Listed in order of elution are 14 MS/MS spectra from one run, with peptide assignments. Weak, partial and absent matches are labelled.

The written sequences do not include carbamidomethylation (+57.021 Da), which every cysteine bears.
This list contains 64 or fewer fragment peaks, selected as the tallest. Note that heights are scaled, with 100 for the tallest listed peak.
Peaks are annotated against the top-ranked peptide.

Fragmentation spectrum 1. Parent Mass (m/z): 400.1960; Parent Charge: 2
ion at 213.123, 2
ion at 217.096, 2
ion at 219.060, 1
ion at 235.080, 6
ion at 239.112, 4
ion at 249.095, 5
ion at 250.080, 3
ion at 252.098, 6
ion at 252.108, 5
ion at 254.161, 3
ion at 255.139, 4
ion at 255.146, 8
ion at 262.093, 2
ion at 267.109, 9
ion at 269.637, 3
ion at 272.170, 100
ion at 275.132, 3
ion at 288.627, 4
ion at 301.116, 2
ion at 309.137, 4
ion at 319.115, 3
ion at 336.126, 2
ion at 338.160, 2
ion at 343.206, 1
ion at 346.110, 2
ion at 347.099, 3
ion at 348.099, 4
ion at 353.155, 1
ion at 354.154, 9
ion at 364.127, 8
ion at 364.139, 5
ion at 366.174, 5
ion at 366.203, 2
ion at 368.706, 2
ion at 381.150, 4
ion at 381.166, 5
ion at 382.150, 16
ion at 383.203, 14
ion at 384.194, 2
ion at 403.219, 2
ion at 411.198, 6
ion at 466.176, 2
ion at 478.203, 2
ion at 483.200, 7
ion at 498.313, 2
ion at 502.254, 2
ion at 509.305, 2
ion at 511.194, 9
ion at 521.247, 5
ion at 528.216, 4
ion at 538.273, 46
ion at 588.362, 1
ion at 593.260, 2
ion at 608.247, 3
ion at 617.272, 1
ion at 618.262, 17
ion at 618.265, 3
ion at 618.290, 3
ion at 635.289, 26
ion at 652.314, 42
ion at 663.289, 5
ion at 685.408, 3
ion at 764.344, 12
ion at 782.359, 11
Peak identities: -
Candidate: unknown

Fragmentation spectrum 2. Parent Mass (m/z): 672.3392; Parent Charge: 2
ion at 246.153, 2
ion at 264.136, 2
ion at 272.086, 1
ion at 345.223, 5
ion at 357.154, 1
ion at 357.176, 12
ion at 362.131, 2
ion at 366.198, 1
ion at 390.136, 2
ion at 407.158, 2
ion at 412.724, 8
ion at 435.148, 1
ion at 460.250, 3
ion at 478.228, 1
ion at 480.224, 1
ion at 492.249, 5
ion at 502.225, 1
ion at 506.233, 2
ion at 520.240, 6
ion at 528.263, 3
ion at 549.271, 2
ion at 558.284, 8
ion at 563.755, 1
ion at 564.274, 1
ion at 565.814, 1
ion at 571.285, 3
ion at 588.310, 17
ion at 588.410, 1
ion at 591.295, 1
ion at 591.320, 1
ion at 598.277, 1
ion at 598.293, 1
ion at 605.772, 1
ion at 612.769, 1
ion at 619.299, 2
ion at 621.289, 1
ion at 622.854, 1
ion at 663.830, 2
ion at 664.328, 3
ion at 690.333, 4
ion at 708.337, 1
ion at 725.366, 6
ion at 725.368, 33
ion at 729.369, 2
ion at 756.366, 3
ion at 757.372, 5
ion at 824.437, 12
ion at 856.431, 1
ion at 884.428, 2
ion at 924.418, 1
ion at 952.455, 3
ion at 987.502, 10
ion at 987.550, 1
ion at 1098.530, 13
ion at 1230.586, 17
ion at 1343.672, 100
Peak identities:
246.153,y2
492.249,y10-H2O^2
528.263,b5
571.285,y6-NH3
588.310,y6
663.830,parent-NH3^2
756.366,b7
952.455,b10-NH3
1098.530,b11
1343.672,parent
Candidate: DARNAVEGVGEAR [speculative]

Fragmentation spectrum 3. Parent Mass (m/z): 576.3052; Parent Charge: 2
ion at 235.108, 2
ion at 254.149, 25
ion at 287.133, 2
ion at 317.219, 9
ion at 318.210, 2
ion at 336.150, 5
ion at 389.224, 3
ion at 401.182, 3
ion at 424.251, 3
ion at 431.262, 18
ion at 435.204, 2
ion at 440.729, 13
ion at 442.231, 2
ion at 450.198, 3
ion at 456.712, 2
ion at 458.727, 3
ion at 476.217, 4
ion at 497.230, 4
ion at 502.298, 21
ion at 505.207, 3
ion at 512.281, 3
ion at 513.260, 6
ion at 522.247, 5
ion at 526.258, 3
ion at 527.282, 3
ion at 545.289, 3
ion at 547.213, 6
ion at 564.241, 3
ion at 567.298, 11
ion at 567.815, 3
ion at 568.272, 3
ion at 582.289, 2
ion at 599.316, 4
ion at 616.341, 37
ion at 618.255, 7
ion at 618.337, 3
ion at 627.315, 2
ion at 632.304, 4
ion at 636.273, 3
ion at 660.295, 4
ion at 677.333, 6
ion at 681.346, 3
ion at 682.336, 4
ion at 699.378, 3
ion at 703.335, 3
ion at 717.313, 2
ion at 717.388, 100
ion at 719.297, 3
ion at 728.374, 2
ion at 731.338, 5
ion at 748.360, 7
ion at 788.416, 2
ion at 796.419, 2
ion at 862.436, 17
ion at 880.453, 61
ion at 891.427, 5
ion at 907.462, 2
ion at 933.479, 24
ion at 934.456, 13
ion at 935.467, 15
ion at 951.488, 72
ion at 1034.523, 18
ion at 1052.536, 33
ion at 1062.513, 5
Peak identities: -
Candidate: no confident match

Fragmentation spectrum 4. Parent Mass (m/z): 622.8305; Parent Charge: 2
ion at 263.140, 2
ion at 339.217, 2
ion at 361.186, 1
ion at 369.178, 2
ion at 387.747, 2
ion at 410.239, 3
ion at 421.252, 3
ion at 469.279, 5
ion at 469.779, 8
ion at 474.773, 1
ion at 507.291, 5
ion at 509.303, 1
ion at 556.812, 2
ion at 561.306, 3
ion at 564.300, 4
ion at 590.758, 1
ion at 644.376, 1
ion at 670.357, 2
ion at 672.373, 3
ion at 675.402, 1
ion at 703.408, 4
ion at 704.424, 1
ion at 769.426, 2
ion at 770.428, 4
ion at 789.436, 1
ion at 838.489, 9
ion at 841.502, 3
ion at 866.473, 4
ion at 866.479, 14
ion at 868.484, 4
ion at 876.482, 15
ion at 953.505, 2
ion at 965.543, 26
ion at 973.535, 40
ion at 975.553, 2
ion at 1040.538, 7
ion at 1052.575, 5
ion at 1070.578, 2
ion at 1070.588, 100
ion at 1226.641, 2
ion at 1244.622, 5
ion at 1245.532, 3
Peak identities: -
Candidate: no peptide assigned

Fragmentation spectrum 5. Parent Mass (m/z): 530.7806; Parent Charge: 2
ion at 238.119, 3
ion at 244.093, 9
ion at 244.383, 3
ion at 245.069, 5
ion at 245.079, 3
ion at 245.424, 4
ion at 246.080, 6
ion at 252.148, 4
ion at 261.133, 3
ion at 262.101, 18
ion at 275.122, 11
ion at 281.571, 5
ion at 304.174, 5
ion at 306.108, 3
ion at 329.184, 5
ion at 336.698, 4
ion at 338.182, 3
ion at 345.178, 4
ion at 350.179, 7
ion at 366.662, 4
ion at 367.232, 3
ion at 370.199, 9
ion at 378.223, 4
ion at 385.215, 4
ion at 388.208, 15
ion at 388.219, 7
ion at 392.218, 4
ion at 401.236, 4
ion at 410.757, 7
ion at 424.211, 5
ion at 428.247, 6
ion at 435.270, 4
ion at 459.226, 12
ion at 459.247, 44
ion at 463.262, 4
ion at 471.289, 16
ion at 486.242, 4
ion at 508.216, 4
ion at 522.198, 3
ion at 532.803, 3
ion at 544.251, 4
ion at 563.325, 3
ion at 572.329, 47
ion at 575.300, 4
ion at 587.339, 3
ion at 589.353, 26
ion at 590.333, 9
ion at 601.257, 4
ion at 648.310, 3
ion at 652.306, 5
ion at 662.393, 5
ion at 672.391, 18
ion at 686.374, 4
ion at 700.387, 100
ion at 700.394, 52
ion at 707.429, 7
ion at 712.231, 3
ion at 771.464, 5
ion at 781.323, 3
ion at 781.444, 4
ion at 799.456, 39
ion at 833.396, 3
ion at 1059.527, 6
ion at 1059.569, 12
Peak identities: -
Candidate: not identified

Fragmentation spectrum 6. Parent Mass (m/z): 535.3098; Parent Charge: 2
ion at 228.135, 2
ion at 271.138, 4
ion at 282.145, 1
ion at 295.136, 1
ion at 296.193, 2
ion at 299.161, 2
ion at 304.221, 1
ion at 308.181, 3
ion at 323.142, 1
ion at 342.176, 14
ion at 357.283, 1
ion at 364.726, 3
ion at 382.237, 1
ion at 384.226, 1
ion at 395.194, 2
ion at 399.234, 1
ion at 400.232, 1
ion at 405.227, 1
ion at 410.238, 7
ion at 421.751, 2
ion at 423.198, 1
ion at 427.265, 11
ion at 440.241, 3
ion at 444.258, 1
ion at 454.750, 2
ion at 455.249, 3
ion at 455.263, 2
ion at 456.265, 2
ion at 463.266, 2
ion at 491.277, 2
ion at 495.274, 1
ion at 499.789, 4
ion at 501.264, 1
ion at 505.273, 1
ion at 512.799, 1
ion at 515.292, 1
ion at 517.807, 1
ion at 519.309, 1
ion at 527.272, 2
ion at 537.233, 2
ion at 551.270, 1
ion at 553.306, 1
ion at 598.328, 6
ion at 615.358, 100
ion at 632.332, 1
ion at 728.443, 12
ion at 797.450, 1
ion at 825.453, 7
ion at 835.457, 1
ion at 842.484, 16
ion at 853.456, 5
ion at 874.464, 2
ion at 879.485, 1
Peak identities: -
Candidate: unassigned

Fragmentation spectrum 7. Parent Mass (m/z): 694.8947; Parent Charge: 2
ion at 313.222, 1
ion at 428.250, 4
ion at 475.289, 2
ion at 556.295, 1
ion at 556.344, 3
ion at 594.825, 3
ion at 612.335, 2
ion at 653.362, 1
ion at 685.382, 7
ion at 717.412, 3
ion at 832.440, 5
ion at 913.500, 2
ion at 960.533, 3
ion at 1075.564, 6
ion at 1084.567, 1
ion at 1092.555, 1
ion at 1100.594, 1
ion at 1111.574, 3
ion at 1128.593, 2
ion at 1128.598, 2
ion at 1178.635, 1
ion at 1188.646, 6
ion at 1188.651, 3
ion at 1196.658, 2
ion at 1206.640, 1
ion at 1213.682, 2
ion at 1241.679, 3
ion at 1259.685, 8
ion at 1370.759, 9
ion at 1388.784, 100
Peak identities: -
Candidate: none found
Part of the spectrum fits: KALDKDLENTLK [z=2] - b3 313.222, b4 428.250, y4 475.289, b5 556.344, y6 717.412, y7 832.440, b8 913.500, y8 960.533, y9 1075.564, b10 1128.593, y10 1188.646, b11 1241.679, y11 1259.685

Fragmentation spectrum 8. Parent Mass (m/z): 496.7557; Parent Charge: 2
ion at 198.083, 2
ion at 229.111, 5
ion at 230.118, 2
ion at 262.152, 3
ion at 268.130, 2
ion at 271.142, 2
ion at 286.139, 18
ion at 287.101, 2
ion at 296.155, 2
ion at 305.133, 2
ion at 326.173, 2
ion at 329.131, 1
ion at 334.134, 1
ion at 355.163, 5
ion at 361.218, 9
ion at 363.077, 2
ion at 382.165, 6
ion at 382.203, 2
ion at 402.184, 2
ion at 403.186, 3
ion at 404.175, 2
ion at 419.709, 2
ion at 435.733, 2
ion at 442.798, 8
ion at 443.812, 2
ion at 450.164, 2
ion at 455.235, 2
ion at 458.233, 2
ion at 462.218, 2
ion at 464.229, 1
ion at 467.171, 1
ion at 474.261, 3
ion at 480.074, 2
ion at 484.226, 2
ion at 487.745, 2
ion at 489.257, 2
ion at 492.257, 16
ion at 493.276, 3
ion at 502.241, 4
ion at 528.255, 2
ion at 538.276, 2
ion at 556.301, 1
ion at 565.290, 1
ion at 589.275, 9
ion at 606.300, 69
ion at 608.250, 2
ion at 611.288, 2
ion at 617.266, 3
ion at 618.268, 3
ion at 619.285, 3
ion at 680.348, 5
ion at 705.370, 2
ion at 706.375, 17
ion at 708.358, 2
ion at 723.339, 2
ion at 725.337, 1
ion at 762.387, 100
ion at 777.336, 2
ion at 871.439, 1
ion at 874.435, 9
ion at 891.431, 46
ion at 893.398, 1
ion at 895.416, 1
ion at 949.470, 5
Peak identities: -
Candidate: unidentified

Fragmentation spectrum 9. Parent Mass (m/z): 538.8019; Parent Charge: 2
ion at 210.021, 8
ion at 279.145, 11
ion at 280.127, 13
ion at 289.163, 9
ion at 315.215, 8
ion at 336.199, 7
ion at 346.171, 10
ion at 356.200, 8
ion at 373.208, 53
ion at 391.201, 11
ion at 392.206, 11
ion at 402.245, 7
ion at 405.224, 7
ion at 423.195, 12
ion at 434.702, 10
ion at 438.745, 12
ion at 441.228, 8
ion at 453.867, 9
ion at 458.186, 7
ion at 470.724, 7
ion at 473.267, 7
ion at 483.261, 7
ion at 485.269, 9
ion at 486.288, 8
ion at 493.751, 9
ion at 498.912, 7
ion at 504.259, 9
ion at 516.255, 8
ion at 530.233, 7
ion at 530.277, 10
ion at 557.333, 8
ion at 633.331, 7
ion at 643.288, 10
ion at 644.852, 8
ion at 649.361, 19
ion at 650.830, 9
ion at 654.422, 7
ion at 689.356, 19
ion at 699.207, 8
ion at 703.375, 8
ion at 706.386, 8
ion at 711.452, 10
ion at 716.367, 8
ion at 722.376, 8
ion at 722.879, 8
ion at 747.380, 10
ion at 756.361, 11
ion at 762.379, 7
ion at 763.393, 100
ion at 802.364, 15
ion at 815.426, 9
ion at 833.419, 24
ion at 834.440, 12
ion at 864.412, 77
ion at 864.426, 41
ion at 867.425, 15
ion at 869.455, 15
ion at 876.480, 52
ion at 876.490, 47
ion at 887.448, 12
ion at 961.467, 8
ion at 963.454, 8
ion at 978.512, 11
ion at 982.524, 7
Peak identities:
373.208,y3
438.745,y7^2
486.288,y4
649.361,y5
763.393,y6
876.480,y7
Candidate: TVINYLPEK [good]
Modified residues: none; Explained intensity: 26%; Order not shown by the fragments: T1-V2, P7-K9

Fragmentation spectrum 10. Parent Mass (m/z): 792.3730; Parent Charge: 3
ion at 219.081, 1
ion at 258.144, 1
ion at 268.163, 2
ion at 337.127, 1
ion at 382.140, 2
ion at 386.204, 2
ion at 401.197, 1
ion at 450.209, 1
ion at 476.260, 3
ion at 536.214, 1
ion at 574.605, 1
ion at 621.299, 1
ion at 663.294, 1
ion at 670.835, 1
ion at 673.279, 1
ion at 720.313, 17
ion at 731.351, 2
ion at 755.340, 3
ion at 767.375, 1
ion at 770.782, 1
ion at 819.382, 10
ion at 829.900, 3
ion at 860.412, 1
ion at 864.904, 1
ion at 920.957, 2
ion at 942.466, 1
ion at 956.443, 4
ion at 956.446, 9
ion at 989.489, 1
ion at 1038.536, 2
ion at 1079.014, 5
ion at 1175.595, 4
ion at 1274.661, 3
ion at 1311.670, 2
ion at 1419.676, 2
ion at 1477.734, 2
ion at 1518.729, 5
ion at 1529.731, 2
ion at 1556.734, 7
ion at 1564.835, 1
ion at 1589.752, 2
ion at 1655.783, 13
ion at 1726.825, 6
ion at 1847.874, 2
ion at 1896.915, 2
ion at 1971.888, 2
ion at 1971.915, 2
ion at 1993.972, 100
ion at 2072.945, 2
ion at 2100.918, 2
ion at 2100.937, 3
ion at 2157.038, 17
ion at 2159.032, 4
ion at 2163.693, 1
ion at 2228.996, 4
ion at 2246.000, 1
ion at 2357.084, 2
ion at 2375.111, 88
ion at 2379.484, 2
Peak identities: -
Candidate: unassigned

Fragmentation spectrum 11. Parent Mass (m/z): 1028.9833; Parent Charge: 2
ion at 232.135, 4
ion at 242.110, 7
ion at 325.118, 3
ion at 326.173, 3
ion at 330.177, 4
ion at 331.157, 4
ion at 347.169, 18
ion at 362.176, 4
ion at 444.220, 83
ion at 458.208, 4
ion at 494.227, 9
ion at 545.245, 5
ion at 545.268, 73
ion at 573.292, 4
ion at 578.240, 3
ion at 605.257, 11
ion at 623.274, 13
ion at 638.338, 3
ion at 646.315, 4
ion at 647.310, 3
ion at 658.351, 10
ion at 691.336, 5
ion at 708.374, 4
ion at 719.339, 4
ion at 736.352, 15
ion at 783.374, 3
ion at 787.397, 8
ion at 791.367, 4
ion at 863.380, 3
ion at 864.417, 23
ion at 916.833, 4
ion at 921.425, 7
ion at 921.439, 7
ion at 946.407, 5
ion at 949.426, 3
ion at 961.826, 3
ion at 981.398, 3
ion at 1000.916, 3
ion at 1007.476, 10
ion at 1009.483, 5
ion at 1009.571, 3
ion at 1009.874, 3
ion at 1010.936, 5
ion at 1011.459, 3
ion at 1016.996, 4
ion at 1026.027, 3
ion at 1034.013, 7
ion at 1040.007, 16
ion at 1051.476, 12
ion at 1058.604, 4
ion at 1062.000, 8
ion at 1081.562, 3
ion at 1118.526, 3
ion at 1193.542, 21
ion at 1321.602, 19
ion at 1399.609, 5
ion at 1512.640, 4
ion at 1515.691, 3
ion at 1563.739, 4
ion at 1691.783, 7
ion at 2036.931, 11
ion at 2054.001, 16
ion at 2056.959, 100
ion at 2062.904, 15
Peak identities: -
Candidate: unknown

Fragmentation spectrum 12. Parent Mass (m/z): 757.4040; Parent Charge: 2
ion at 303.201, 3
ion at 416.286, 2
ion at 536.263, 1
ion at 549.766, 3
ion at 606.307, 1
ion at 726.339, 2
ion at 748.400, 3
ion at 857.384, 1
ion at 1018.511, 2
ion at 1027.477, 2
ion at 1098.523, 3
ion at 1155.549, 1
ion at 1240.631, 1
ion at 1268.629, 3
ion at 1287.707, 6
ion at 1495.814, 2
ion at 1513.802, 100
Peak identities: -
Candidate: no peptide assigned

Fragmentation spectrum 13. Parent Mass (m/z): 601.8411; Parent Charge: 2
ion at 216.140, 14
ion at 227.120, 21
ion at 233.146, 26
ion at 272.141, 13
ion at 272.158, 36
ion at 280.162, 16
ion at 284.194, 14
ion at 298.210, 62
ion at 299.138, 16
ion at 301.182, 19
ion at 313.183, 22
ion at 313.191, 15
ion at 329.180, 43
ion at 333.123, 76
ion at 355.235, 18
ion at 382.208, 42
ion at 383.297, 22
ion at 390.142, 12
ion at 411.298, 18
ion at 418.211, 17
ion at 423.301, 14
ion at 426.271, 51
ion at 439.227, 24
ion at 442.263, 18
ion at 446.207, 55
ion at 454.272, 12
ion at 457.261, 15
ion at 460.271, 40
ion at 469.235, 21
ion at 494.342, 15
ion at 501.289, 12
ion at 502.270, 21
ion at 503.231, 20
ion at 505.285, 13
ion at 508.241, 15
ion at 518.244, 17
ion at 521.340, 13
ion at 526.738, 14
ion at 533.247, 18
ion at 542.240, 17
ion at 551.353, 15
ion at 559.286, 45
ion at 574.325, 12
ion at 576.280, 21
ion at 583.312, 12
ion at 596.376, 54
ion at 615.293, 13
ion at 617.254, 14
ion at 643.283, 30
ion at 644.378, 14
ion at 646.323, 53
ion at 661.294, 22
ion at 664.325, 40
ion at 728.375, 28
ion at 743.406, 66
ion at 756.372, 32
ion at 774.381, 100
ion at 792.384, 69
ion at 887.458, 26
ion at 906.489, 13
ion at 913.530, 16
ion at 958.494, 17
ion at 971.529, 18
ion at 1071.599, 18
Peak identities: -
Candidate: not identified

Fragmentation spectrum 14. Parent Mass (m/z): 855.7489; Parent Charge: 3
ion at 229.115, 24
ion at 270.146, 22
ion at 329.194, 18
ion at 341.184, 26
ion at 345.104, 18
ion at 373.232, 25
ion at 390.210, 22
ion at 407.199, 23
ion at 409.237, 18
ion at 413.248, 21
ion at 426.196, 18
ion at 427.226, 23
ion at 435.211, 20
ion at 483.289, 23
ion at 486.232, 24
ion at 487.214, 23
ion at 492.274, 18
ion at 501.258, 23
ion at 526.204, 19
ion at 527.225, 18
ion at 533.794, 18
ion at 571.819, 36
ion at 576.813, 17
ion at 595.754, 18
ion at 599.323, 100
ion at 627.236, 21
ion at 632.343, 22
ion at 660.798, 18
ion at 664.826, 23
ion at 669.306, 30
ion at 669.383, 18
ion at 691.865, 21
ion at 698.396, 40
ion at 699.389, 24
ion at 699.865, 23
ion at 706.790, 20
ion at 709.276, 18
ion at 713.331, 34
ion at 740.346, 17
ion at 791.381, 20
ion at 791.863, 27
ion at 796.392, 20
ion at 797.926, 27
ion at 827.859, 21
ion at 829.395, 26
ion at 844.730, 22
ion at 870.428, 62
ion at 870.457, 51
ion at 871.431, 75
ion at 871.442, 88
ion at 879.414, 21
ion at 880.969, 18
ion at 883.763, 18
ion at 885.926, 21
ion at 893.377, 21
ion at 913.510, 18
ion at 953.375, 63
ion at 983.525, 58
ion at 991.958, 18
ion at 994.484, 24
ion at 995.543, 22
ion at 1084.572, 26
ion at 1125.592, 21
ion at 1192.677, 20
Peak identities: -
Candidate: unassigned

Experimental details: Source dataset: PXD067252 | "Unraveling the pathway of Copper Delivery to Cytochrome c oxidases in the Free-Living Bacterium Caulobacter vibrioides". The sample is from Caulobacter vibrioides NA1000. The sample: strain: NA1000; material: whole cells. Protease for the digest: trypsin. MS instrument: timsTOF Pro.